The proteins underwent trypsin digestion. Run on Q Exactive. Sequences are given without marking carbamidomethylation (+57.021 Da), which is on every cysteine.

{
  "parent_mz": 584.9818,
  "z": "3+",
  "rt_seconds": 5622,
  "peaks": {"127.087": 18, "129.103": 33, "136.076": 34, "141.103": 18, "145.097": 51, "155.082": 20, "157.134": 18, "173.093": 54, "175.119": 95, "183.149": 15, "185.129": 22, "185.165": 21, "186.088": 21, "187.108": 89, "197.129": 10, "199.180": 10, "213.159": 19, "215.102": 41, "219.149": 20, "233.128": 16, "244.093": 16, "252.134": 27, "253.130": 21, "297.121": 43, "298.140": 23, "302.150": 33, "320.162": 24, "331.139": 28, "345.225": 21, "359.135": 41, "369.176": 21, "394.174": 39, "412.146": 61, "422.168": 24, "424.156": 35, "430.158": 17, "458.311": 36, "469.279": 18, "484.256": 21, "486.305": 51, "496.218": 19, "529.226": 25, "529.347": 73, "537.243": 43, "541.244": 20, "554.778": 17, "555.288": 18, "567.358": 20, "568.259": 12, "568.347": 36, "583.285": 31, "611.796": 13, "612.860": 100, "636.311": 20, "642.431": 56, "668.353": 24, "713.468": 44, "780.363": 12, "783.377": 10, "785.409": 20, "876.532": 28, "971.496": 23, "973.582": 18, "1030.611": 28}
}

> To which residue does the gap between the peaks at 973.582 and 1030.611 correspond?
Spacing 57.029 -> glycine (G), residue mass 57.021.

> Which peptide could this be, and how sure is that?
EGQDVPPGPYALALAVR
How sure: almost certain, 99%

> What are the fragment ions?
immonium Y (136.076), y1 (175.119), int. PPG (252.134), b3-H2O (297.121), y3 (345.225), b4-H2O (412.146), b4 (430.158), y4 (458.311), b5 (529.226), y5 (529.347), int. PPGPYA (583.285), y12^2 (612.860), y6 (642.431), y7 (713.468), y8 (876.532), y9 (973.582), y10 (1030.611)